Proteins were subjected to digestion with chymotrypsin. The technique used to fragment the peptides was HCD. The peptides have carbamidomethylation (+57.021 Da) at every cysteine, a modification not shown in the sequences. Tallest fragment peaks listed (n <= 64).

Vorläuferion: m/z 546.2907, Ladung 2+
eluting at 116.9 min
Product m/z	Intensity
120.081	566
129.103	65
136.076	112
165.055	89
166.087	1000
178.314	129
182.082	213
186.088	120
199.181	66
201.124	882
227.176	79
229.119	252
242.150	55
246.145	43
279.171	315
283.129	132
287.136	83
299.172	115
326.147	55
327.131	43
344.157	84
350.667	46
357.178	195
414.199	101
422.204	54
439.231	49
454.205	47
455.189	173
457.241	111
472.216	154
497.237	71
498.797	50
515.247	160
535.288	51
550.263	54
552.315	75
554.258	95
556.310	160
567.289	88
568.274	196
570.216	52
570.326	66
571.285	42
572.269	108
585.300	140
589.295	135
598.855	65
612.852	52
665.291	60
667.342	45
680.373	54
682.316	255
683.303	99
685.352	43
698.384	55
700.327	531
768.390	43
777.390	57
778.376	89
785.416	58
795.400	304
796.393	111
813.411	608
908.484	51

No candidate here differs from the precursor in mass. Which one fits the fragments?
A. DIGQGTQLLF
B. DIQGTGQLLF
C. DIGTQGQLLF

B. Number of matched b and y ions: 7 for A, 9 for B and 7 for C.

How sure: 0.99
Matched peaks: y1 at 166.087; y2 at 279.171; b2 at 229.119; b3 at 357.178; b4 at 414.199; b5 at 515.247; b6 at 572.269; b7 at 700.327; b8 at 813.411; b5-H2O at 497.237; b6-H2O at 554.258; b7-H2O at 682.316; b7-NH3 at 683.303; b8-H2O at 795.400; b9-H2O at 908.484; a2 at 201.124; a8 at 785.416; internal QG at 186.088; internal LL-CO at 199.181; internal LL at 227.176; internal IQ at 242.150; internal QGT at 287.136; internal IQG at 299.172; internal QGTG at 344.157; imm. F at 120.081